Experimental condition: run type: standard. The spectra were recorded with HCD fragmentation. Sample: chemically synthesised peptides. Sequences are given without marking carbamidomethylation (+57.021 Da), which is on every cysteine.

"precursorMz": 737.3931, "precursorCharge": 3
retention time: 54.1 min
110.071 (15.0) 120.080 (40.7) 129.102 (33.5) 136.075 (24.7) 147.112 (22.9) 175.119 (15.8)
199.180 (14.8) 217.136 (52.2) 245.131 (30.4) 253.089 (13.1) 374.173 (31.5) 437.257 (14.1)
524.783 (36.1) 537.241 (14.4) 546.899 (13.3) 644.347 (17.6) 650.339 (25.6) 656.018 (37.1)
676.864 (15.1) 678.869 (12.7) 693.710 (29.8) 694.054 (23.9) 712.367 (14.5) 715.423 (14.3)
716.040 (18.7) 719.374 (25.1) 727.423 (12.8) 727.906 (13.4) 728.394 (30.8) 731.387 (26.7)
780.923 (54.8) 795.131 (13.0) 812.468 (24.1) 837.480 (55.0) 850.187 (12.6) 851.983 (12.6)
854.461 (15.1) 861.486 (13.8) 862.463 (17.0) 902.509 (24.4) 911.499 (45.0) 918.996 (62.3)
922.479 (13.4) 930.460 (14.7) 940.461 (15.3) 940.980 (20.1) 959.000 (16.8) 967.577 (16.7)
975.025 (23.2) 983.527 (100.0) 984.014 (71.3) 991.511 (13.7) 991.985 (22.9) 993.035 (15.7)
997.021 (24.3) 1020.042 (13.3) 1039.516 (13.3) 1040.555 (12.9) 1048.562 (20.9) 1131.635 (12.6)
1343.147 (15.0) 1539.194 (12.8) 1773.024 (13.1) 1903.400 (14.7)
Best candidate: MLEYLGKDVLHGVFNYLAK
Est. probability: 0.99
PTMs: none; Molecular formula: C104H160N24O27S; Precursor error: -1.4 ppm; Matched intensity: 58%; Backbone bonds with an ion: 12 of 18; Residues whose order the peaks leave open: G6-L10, F14-Y16
Assignments:
- Imm-H, 110.07
- Imm-F, 120.08
- y1-H2O+, 129.10
- Imm-Y, 136.08
- y1+, 147.11
- a2+, 217.14
- b2+, 245.13
- b3+, 374.17
- y9++, 524.78
- b4+, 537.24
- b11++, 650.34
- y17+++, 656.02
- y18+++, 693.71
- b13-H2O++, 719.37
- b13++, 728.39
- precursor-H2O+++, 731.39
- y14++, 780.92
- y15++, 837.48
- y7+, 854.46
- y8+, 911.50
- y16++, 919.00
- b16++, 940.46
- y17-NH3++, 975.03
- y17++, 983.53
- b17++, 997.02
- y9+, 1048.56